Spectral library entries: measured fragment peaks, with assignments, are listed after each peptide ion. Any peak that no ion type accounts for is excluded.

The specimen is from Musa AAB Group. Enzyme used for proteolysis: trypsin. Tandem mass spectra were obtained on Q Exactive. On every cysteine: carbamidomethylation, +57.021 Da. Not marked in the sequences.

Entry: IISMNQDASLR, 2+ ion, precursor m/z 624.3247
88.0399 11 immonium D
101.0712 11 immonium Q
104.0531 17 immonium M
175.1186 24 y1
199.1802 100 a2
227.1709 36 b2
296.1968 7 b3-H2O
446.2648 12 y4
561.3005 13 y5
689.3591 10 y6
803.4022 26 y7
934.4377 14 y8
1021.4714 87 y9
1134.5431 5 y10
P(correct): 99%

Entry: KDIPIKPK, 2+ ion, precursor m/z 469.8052
70.0658 13 immonium P
84.0793 100 immonium K-NH3
86.0969 18 immonium L/I
129.1021 97 y1-H2O
147.1128 14 y1
227.1021 15 b2-NH3
291.7018 2 y5++
326.1706 2 internal-DIP
329.2173 3 a3
348.2488 1 y6++
354.2486 1 y3-H2O
357.2131 24 b3
372.2623 8 y3
436.2503 2 b4-H2O
460.7979 5 prec-H2O++
461.2957 12 prec-NH3++
485.3383 1 y4
567.3442 2 b5
582.3923 41 y5
695.4684 12 y6
810.5068 15 y7
P(correct): 90%
Competing matches: KDIPIPKK (prob. 10%)

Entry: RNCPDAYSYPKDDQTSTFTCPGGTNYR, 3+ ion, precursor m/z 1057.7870
226.1542 13 internal-PK
271.1509 3 b2
338.1804 2 y2
431.1831 7 b3
456.2090 4 internal-PKDD
584.2676 4 internal-PKDDQ
610.3000 3 y5
643.2615 31 b5
667.3134 8 y6
685.3141 15 internal-PKDDQT
714.2979 12 b6
734.3189 11 b12++
747.3333 3 y7-NH3
764.3675 70 y7
791.8351 12 b13++
855.8633 3 b14++
856.3698 4 b14++ isotope
877.3638 23 b7
924.3950 31 y8
936.4004 2 a8
946.3859 8 b8-H2O
964.3925 30 b8
1022.9485 19 y18++
1052.1249 13 prec-NH3+++
1064.9554 3 b18-H2O++
1099.4670 22 a9
1109.4622 4 b9-H2O
1110.4460 4 b9-NH3
1127.4547 100 b9
1172.5101 20 y10
1204.4935 4 b20++
1205.0000 8 b20++ isotope
1273.5660 21 y11
1360.5916 32 y12
1461.6415 21 y13
1589.6897 12 y14
1704.7139 8 y15
1819.7418 11 y16
P(correct): 99%

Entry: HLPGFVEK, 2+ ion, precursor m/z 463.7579
70.0645 23 immonium P
72.0814 28 immonium V
86.0968 100 immonium L/I
102.0552 19 immonium E
110.0713 47 immonium H
120.0807 23 immonium F
129.1002 64 y1-H2O
130.0884 42 y1-NH3
147.1119 48 y1
223.1499 76 a2
251.1478 68 b2
258.1444 11 y2-H2O
276.1547 14 y2
302.1497 10 internal-PGF
401.2187 7 internal-PGFV
530.2592 5 internal-PGFVE
676.3648 42 y6
789.4373 4 y7
P(correct): 98%